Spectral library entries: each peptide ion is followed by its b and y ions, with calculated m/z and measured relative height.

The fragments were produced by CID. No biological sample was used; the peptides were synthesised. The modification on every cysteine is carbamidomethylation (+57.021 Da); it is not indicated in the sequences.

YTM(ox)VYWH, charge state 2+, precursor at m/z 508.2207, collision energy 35
156.077/160 y1;
265.118/340 b2;
342.156/180 y2;
376.165/190 y5^2+;
412.154/230 b3;
426.689/190 y6^2+;
604.288/450 y4;
674.285/100 b5;
751.323/1000 y5;
852.371/90 y6;
860.365/60 b6

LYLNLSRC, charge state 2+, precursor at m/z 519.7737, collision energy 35
179.048/110 y1;
277.155/530 b2;
335.150/130 y2;
381.700/110 y6^2+;
390.239/150 b3;
422.182/590 y3;
430.753/20 b7^2+;
463.232/60 y7^2+;
504.282/140 b4;
535.266/220 y4;
617.366/170 b5;
649.309/560 y5;
704.398/30 b6;
762.393/1000 y6;
860.499/290 b7;
925.456/50 y7

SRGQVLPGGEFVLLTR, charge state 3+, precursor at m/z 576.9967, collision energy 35
175.119/12 y1;
276.167/279 y2;
301.162/58 b3;
321.190/337 b6^2+;
369.716/58 b7^2+;
374.739/93 y6^2+;
389.251/337 y3;
398.227/35 b8^2+;
426.738/35 b9^2+;
429.220/35 b4;
439.261/12 y7^2+;
467.771/23 y8^2+;
491.259/221 b10^2+;
502.335/372 y4;
528.289/198 b5;
544.809/1000 y10^2+;
564.793/604 b11^2+;
601.403/326 y5;
614.328/826 b12^2+;
641.373/849 b6;
650.885/23 y12^2+;
670.870/732 b13^2+;
727.412/860 b14^2+;
743.425/70 y14^2+;
748.472/105 y6;
777.936/279 b15^2+;
795.447/35 b8;
852.469/23 b9;
877.514/35 y7;
934.536/23 y8;
981.511/58 b10;
991.557/23 y9;
1088.610/349 y10